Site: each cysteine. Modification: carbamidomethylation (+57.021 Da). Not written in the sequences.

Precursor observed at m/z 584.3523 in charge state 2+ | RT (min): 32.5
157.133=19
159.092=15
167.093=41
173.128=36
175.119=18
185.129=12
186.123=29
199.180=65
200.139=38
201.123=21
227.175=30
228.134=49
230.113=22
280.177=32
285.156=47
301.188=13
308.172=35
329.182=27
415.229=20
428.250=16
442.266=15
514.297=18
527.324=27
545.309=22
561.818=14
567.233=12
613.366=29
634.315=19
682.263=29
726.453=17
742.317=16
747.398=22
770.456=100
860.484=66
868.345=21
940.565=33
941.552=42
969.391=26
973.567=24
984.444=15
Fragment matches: 301.188: y3 +GPK, 545.309: y5 +PF, 770.456: y7 +PK, 940.565: y9 +GI, 527.324: y10^2 +L, 228.134: b2 +NL, 285.156: b3 +G, 200.139: a2
Top candidate: NLGIPKPFGPK (90%)
Calculated mass: 1166.6812 Da
Bond coverage: 6 of 10
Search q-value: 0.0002

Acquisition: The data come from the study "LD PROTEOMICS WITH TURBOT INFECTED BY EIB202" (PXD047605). Sample organism: Scophthalmus maximus. Protease: trypsin. Setup: Q Exactive HF, HCD.